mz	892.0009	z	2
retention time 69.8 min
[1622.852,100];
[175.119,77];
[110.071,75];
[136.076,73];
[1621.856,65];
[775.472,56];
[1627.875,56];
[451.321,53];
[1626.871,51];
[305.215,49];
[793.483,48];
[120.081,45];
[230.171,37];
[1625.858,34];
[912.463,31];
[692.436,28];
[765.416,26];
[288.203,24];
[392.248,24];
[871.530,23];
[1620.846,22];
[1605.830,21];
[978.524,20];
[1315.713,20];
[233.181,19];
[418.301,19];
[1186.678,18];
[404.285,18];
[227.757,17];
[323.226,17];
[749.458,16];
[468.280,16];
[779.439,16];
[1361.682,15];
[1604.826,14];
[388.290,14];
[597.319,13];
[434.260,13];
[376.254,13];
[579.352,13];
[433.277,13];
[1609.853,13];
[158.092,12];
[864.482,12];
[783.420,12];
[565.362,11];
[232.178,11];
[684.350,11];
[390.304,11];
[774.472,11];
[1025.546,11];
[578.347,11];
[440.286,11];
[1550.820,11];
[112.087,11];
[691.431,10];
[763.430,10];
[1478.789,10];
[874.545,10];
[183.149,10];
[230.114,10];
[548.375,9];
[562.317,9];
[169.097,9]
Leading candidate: [TMTpro]-YESVELTQQLLR (confidence 99%)
Modifications: a TMTpro tag on the N-terminus; Monoisotopic mass: 1781.9848 Da; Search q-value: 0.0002; Protein match: Histone H4 transcription factor (HINFP, Q9BQA5); Residues: 396-407; Neutral mass: 1781.987 Da; Stretches of unproven order: T7-L10
Peaks accounted for: 112.09 (R-NH3 immonium), 136.08 (Y immonium), 158.09 (y1-NH3), 175.12 (y1), 288.20 (y2), 305.22 (intact tag), 440.29 (a1), 468.28 (b1), 597.32 (b2), 684.35 (b3), 765.42 (b4-H2O), 783.42 (b4), 871.53 (y7), 912.46 (b5), 1025.55 (b6), 1186.68 (y10), 1315.71 (y11)

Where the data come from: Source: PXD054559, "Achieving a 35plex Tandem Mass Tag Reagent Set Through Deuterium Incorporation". Species: Homo sapiens. The sample: material: cells. Digest: trypsin. Method used for fragmentation: HCD.